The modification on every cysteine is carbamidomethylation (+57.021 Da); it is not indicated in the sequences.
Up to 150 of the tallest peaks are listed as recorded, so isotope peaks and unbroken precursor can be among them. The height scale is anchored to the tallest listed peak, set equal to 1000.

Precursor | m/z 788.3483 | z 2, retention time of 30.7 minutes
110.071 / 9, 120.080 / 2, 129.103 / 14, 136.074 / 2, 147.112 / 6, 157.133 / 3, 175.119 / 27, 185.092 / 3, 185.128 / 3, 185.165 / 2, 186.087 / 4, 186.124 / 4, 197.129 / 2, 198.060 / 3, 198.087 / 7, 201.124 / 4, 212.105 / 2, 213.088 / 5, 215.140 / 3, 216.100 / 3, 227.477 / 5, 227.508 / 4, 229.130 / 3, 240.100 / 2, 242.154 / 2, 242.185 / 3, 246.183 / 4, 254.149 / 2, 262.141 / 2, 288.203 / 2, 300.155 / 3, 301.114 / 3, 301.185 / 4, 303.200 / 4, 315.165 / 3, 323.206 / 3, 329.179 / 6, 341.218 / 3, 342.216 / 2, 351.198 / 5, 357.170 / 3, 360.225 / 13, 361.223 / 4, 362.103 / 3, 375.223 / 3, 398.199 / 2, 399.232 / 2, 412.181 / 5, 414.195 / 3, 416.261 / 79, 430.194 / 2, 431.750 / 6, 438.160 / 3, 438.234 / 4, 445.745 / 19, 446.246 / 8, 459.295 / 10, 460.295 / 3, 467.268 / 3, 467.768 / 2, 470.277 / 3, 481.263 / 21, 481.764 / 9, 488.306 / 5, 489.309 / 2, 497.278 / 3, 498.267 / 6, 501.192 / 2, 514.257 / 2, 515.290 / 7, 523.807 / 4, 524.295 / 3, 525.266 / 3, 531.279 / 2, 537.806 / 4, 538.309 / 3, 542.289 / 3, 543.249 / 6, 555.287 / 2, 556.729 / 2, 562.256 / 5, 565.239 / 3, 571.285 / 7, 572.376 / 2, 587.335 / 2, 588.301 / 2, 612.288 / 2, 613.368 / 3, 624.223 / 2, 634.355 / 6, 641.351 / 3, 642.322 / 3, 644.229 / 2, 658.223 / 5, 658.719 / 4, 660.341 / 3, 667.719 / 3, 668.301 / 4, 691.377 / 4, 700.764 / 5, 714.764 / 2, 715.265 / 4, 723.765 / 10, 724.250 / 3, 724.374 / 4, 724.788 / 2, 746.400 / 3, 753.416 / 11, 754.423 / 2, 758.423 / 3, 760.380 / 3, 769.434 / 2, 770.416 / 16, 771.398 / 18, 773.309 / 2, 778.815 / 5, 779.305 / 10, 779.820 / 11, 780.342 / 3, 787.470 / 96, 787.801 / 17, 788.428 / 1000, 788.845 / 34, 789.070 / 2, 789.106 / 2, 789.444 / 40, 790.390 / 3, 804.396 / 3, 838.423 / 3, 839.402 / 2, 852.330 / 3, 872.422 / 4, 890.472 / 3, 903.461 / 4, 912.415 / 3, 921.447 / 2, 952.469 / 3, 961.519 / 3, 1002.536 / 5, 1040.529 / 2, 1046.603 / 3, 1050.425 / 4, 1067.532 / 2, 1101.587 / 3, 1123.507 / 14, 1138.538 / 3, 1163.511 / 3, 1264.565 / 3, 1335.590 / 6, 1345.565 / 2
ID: unknown

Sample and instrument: The sample derives from Bos taurus. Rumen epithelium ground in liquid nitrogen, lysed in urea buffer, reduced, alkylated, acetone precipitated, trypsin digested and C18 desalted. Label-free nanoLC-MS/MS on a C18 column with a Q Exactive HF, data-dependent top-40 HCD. The proteins had been digested by trypsin. Spectra from Q Exactive HF, fragmentation method HCD.